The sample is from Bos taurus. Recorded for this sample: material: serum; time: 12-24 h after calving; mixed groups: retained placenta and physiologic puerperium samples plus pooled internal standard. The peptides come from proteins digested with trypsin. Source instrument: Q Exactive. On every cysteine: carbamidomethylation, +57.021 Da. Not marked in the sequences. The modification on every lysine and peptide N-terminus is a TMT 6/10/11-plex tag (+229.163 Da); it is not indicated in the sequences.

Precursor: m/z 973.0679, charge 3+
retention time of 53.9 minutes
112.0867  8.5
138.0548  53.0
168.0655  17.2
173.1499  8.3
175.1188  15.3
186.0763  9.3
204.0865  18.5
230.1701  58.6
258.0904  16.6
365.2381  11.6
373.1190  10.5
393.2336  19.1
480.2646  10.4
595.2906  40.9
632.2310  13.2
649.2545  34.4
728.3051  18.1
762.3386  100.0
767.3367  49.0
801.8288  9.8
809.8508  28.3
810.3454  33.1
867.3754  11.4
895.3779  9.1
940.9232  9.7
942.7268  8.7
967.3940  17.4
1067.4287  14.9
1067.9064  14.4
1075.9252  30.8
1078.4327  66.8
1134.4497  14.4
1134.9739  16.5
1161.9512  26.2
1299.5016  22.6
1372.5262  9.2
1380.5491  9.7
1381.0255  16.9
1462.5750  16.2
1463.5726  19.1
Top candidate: YSDGDQCEDRPSGSPCDLPCCGR
Certainty: very high
Competing matches: none found
PTMs: only the fixed ones | Elemental formula: C111[13C]4H178N35[15N]O45S4 | Calculated monoisotopic mass: 2916.1734 Da | Mass error: +2.9 ppm | Explained intensity: 76% | Backbone bonds with an ion: 10 of 22 | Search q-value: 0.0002 | Protein: Vitamin K-dependent protein C (PROC, P00745) | Location: 83-105 | Neutral mass: 2916.182 Da
Fragment ions: 112.0867 is Imm-R-NH3 | 175.1188 is y1+ | 230.1701 is cleaved tag | 258.0904 is int. PC | 365.2381 is a1+ | 373.1190 is int. PCD | 393.2336 is b1+ | 480.2646 is b2+ | 595.2906 is b3+ | 632.2310 is y5-NH3+ | 649.2545 is y5+ | 728.3051 is b10++ | 762.3386 is y6+ | 767.3367 is b5+ | 809.8508 is y14++ | 810.3454 is y14++ M+1 | 967.3940 is precursor-NH3+++ | 1075.9252 is y18++ | 1078.4327 is b17++ | 1134.4497 is y9+ | 1134.9739 is b18++ | 1161.9512 is y20++ | 1299.5016 is b9+ | 1462.5750 is y13+ | 1463.5726 is y13+ M+1